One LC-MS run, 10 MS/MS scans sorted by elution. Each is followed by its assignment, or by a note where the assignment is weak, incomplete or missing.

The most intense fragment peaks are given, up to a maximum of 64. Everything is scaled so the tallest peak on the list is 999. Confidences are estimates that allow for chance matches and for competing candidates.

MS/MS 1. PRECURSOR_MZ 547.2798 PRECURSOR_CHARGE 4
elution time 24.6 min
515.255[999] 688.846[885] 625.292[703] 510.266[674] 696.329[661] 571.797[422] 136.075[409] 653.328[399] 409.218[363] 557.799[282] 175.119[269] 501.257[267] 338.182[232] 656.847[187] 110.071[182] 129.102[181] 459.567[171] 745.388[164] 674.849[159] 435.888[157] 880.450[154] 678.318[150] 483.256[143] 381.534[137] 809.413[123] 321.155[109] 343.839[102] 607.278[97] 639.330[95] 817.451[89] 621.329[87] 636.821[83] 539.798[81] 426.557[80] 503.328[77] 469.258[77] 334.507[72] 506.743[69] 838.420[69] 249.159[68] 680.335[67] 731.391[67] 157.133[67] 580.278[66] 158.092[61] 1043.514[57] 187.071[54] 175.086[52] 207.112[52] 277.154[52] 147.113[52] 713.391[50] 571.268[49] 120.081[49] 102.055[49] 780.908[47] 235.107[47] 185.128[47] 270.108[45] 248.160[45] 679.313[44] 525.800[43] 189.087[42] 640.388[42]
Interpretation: unknown

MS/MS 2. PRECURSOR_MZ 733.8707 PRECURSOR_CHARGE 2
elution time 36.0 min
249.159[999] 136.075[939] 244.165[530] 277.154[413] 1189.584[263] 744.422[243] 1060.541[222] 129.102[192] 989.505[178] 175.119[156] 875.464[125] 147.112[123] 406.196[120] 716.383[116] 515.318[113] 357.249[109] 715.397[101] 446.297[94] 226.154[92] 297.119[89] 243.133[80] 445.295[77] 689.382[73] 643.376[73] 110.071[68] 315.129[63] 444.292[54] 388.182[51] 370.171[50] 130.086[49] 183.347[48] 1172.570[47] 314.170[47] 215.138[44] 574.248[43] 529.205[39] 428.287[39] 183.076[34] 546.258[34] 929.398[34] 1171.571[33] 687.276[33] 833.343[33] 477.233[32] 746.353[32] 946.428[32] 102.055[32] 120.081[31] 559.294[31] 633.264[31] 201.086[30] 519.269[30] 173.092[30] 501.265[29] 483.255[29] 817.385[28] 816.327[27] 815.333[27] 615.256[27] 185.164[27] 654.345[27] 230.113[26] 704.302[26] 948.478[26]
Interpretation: none found

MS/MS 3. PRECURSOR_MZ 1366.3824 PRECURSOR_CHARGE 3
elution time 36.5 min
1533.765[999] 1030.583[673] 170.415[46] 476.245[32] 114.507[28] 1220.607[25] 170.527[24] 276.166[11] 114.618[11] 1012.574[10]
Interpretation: no confident match

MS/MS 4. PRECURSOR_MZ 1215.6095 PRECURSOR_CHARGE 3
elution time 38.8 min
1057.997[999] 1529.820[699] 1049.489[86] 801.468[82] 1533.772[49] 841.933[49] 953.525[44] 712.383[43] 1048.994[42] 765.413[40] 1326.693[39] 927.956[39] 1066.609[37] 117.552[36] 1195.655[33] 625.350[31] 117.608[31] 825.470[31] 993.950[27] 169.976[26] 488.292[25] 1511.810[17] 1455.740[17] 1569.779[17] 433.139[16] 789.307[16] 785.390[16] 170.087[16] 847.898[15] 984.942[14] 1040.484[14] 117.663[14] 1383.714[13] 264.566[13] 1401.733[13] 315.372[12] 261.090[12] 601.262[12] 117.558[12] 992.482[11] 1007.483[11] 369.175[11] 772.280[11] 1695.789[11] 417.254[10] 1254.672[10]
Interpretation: no confident match

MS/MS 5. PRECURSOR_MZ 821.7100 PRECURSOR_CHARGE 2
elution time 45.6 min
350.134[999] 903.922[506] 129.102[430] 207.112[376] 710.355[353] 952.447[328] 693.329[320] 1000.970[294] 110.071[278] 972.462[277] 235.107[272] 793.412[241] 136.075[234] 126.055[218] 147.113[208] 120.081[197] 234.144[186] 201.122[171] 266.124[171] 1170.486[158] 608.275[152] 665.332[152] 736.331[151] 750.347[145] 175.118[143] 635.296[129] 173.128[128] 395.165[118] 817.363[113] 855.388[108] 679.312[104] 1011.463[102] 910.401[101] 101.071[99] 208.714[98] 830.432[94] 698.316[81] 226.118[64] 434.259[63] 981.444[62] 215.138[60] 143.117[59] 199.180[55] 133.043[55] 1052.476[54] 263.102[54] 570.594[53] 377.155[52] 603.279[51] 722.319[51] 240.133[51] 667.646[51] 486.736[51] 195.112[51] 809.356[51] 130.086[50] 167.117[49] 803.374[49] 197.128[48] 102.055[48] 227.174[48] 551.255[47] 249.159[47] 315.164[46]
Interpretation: unassigned

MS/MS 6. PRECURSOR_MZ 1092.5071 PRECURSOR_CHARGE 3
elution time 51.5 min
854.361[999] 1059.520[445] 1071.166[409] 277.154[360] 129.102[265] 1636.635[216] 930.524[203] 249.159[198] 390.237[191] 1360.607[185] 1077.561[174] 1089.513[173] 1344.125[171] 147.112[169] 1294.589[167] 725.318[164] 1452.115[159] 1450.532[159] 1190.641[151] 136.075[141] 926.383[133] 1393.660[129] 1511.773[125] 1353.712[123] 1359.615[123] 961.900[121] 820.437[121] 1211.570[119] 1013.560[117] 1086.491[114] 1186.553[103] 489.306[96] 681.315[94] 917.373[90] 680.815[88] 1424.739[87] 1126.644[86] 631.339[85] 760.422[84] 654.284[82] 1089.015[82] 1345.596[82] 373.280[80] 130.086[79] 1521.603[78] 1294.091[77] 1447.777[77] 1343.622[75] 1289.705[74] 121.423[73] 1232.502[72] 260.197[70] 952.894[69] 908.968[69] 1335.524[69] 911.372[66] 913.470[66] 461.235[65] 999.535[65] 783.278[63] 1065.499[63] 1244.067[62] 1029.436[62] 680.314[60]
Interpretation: unidentified

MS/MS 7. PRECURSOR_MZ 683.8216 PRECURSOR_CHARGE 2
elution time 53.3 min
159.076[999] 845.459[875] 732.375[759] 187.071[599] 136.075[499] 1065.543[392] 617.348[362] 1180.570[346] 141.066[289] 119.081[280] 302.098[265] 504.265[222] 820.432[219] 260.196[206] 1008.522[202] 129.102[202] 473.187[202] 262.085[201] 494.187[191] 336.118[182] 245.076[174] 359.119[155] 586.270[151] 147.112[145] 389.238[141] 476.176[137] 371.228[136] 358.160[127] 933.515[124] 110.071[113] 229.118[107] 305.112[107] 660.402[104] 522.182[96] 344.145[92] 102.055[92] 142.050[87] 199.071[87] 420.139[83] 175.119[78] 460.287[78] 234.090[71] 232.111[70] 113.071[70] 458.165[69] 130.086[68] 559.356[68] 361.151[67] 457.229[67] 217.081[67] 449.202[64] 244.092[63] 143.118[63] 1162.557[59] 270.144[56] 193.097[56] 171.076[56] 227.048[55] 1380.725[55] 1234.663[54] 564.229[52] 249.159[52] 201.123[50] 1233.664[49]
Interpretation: no confident match
Some peaks fit a peptide that may have been co-isolated: TC[+57.0215]VADESAENC[+57.0215]DKSLHTLFGDKLC[+57.0215]TVATLR (5+, m/z 683.12): y1 (175.119), b2 (262.085), b3 (361.151), y4 (460.287), y5 (559.356), y6 (660.402), y7 (820.432), y8 (933.515), y11 (1233.664), y12 (1380.725)

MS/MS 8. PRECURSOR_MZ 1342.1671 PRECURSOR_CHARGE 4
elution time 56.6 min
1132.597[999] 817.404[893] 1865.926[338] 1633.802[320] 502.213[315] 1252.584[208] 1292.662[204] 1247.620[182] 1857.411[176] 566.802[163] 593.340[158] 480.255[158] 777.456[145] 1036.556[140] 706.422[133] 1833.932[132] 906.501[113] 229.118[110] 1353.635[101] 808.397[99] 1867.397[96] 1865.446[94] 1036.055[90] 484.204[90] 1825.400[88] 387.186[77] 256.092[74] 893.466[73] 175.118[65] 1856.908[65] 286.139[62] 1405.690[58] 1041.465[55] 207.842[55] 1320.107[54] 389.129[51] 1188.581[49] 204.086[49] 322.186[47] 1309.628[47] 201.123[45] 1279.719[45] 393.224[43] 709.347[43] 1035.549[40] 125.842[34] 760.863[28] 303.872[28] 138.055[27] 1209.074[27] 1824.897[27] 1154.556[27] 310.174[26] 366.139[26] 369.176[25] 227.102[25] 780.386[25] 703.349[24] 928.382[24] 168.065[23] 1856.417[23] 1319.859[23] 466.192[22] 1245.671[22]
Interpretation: unassigned

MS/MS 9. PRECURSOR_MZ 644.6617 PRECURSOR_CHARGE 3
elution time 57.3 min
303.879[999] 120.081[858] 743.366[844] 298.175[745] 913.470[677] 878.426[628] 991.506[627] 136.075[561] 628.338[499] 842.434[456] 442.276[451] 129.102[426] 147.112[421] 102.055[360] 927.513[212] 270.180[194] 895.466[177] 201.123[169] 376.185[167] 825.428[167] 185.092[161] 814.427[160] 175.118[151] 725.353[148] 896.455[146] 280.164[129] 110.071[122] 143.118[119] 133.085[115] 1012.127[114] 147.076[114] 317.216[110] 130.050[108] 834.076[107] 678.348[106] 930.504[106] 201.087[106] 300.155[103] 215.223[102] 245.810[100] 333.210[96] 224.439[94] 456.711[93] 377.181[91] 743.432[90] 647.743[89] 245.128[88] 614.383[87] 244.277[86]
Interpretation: no peptide assigned

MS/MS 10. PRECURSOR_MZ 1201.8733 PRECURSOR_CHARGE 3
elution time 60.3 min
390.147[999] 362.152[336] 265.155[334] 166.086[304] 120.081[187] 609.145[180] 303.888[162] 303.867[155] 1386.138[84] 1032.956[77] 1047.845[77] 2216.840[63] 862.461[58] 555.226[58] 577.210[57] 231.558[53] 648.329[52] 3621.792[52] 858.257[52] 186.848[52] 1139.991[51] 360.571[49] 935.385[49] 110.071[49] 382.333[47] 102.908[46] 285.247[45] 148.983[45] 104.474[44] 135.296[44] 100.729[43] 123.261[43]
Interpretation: no reliable match

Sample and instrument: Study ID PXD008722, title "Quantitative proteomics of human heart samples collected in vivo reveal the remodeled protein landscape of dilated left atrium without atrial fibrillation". Sample species: Homo sapiens. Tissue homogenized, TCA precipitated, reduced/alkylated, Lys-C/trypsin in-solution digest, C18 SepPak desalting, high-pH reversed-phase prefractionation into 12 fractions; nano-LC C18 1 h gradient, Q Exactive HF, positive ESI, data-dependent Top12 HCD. Experimental condition: material: right atrium biopsy; clinical group: mitral valve regurgitation; fraction: 3. Peptides were produced with trypsin as the protease. Fragmented using HCD.